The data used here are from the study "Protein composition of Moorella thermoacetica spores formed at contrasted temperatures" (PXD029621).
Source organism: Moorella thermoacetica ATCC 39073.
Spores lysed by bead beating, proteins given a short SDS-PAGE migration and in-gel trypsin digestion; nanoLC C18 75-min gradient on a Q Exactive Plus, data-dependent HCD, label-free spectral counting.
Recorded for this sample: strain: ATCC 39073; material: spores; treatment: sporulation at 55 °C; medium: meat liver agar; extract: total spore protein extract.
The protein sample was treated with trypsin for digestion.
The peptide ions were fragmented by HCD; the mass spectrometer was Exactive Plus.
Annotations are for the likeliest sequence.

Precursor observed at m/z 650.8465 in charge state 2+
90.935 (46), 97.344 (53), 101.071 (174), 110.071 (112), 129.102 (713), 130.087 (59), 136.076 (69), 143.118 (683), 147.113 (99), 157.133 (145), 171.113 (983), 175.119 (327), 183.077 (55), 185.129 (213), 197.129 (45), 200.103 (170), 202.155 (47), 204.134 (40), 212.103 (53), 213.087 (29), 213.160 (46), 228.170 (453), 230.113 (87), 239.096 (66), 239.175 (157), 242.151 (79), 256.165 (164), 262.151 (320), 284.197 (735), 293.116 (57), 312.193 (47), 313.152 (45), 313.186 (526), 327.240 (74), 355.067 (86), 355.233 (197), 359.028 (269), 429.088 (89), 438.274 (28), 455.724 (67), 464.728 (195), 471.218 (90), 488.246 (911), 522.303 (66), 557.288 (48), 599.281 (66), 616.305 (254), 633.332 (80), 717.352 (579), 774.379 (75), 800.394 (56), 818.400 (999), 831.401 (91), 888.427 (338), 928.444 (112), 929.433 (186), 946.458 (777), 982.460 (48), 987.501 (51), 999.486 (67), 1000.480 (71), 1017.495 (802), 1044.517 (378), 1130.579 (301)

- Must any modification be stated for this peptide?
  No, none to report.

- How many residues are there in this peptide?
  Length: 12 residues.

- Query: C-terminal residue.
  R, arginine.

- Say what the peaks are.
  {"y1 +R": 175.119, "y2 +S": 262.151, "y4 +PE": 488.246, "y5 +Q": 616.305, "y6 +T": 717.352, "y7 +T": 818.400, "y8 +Q": 946.458, "y9 +A": 1017.495, "y10 +L": 1130.579, "b2 +AV": 171.113, "b3 +L": 284.197, "b4 +A": 355.233, "y4-NH3": 471.218, "y5-NH3": 599.281, "y7-H2O": 800.394, "y8-H2O": 928.444, "y8-NH3": 929.433, "y8-H2O 2+": 464.728, "y9-H2O": 999.486, "a2": 143.118, "a4": 327.240, "internal-LA-CO": 157.133, "internal-LA": 185.129, "internal-AQ": 200.103, "internal-QT-H2O": 212.103, "internal-VL": 213.160, "internal-QT": 230.113, "internal-LAQ": 313.186, "immonium Q": 101.071}

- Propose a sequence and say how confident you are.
  AVLAQTTQPESR
ID confidence: very high

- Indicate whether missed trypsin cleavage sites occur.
  No, none.

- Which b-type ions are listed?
  b2, b3 and b4.

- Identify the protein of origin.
  4-hydroxy-3-methylbut-2-enyl diphosphate reductase (ispH, Q2RIU7), residues 152 to 163; number of other genes with the same peptide: 1.

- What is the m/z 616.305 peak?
  The peak at m/z 616.305 is assigned to y5, which represents the last 5 residues (QPESR), charge 1+.